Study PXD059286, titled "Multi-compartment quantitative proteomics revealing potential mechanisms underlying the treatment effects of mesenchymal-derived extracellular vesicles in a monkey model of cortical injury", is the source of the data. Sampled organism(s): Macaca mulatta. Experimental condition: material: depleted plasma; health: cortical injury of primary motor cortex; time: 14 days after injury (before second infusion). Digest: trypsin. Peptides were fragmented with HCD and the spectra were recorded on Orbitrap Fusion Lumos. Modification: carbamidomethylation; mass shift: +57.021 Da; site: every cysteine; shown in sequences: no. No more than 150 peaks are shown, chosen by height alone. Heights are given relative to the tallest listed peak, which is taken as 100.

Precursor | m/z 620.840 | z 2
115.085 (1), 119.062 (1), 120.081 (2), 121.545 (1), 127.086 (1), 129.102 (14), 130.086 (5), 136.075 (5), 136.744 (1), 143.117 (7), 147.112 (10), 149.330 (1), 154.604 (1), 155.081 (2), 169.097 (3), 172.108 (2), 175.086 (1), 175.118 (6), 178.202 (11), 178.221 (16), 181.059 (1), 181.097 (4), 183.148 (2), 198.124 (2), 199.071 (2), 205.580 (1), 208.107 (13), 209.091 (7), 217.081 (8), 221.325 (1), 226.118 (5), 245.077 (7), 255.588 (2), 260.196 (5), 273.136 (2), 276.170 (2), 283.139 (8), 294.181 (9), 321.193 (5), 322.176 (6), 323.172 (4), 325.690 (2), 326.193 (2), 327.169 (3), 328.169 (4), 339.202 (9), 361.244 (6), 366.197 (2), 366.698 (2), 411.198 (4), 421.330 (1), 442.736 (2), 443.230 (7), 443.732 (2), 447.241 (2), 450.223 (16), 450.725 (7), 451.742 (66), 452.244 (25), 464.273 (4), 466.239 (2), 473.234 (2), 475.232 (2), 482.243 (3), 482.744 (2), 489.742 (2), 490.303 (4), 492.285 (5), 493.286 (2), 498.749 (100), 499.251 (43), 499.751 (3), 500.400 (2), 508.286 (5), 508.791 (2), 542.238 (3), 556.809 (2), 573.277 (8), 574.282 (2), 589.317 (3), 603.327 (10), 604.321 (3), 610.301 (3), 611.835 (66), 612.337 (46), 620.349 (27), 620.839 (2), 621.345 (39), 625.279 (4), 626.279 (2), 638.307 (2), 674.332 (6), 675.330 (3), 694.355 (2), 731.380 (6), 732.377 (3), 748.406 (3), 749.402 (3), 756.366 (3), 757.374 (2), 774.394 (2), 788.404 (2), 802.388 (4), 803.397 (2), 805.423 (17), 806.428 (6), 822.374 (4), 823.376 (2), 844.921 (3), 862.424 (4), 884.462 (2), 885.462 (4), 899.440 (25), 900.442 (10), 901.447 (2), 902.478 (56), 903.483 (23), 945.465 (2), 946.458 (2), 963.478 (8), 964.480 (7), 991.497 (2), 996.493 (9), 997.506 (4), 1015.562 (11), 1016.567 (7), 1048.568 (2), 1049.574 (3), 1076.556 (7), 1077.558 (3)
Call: QPLPGQQMTLK
Conf.: 99%
Mods: none
Matched intensity: 50%
Backbone bonds with an ion: 9 of 10
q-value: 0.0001
Fragment assignments:
PG-CO internal: 127.086
y1-H2O: 129.102
y1-NH3: 130.086
y1: 147.112
PG internal: 155.081
a2: 198.124
b2-H2O: 208.107
b2-NH3: 209.091
b2: 226.118
y2: 260.196
PGQ internal: 283.139
b3-H2O: 321.193
b3-NH3: 322.176
b3: 339.202
y3: 361.244
PGQQ internal: 411.198
y8-H2O++: 442.736
y8-NH3++: 443.230
y8-NH3++ M+1: 443.732
y8++: 451.742
y8++ M+1: 452.244
y4: 492.285
y4 M+1: 493.286
y9++: 508.286
y9++ M+1: 508.791
PGQQM internal: 542.238
y10++: 556.809
b6-H2O: 603.327
precursor-H2O++: 611.835
precursor-H2O++ M+1: 612.337
precursor++: 620.839
b7-H2O: 731.380
b7-H2O M+1: 732.377
y6: 748.406
y7-NH3: 788.404
y7: 805.423
y7 M+1: 806.428
b8-H2O: 862.424
y8-H2O: 884.462
y8: 902.478
y8 M+1: 903.483
b9-H2O: 963.478
b9-H2O M+1: 964.480
y9: 1015.562
y9 M+1: 1016.567
b10-H2O: 1076.556
b10-H2O M+1: 1077.558